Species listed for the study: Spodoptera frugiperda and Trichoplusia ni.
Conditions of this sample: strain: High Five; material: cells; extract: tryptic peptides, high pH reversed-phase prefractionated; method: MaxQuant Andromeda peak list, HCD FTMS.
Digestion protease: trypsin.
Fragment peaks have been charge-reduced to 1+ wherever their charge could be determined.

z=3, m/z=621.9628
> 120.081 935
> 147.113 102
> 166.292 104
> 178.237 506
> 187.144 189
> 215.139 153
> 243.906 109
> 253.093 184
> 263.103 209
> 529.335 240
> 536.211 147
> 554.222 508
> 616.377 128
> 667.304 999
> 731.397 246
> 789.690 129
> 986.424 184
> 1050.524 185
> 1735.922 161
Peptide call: HN(+0.98)SVDIFDGFDSPLTAK
Certainty: 95%
Modified residues: deamidation on N2; Theoretical neutral mass: 1862.8687 Da; Share of listed intensity explained: 79%; Bond coverage: 8 of 16; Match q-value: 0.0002; Order not fixed by the main ion series: H1-N2, S3-D5, D8-G9, D11-S12, P13-A16
Annotation: {"b6": 667.304, "imm(F)": 120.081, "b5": 554.222, "y7": 731.397, "y5": 529.335, "internal FD": 263.103, "internal LT-CO": 187.144, "y10": 1050.524, "b2": 253.093, "b9": 986.424, "internal LT": 215.139, "b5-H2O": 536.211, "y1": 147.113}